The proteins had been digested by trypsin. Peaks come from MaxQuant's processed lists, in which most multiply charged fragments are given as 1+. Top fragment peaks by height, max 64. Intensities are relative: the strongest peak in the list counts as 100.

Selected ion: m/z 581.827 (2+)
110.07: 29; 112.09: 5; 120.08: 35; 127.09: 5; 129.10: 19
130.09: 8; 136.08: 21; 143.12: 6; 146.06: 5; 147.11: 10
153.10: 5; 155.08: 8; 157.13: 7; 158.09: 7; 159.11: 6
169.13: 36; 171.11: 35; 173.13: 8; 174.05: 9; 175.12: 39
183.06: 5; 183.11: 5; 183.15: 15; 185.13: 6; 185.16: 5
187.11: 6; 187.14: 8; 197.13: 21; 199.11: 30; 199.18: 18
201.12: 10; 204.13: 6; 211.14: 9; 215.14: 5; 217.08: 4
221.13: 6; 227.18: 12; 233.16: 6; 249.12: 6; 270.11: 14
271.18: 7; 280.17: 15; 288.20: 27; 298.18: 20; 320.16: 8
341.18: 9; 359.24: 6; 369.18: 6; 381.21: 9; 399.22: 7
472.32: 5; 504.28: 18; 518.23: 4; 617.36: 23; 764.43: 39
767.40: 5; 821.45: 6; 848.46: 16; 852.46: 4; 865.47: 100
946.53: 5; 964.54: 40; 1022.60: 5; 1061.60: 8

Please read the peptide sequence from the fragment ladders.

With a charge of 2+, the precursor at m/z 581.827 amounts to 1161.639 Da as a neutral molecule.

y-ion series, C-terminus onward, starting at 19.018 (water plus a proton):
y1 175.12: +156.10 = R
y2 288.20: +113.08 = L/I
y4 504.28: +216.08 = a gap that could be D + T, or E + S
y5 617.36: +113.08 = L/I
y6 764.43: +147.07 = F
y7 865.47: +101.04 = T
y8 964.54: +99.07 = V
y9 1061.60: +97.06 = P
MH+ exceeds the last y ion by 101.05, corresponding to T

b ladder as read from the N-terminus, with a proton (1.007) as the base:
b2 199.11: +198.10 = a gap that could be P + T
b3 298.18: +99.07 = V
b4 399.22: +101.04 = T

These singly charged ions give only part of the sequence: TPVTFL<216.08>LR. Mass does not tell L from I, so L stands for either.

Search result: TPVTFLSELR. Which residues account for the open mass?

SE weighs 216.075, for the gap of 216.08.
Total: 1161.639 Da calculated, 1161.639 Da from the precursor.

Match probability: 0.99
Annotation: 865.47 y7+ | 964.54 y8+ | 175.12 y1+ | 764.43 y6+ | 169.13 int. PV-CO | 120.08 imm(F) | 171.11 a2+ | 199.11 b2+ | 288.20 y2+ | 617.36 y5+ | 197.13 int. PV | 298.18 b3+ | 504.28 y4+ | 280.17 b3-H2O+ | 201.12 int. VT | 381.21 b4-H2O+ | 173.13 int. VT-CO | 1061.60 y9+ | 271.18 y2-NH3+ | 158.09 y1-NH3+ | 399.22 b4+ | 249.12 int. TF | 221.13 int. TF-CO | 946.53 y8-H2O+ | 112.09 imm(R-NH3) | 183.11 int. VT-H2O | 217.08 int. SE